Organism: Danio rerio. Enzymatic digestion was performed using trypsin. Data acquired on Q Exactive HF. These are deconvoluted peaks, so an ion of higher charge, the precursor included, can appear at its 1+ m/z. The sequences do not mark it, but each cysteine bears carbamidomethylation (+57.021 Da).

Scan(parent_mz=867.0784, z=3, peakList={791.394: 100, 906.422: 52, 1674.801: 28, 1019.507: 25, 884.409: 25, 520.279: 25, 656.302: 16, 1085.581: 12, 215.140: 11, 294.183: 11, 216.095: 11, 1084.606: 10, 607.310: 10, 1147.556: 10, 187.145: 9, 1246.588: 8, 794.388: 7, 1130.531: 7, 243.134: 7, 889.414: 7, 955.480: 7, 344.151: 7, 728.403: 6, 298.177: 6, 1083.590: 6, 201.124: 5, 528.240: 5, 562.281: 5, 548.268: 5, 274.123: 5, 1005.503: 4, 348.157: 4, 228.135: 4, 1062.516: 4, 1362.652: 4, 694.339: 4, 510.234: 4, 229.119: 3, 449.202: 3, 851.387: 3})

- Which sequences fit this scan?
  1. ITTYTVDMPGGTSQQIDPSSPEFK (very strong)

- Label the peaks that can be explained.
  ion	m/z
a2	187.145
internal-TV	201.124
b2	215.140
internal-ID	229.119
y2	294.183
b3-H2O	298.177
y4	520.279
internal-PGGTSQ	528.240
b5-H2O	562.281
y5	607.310
y6	694.339
y7	791.394
b7	794.388
y8	906.422
y9	1019.507
y10-NH3	1130.531
y10	1147.556
y12	1362.652
y16	1674.801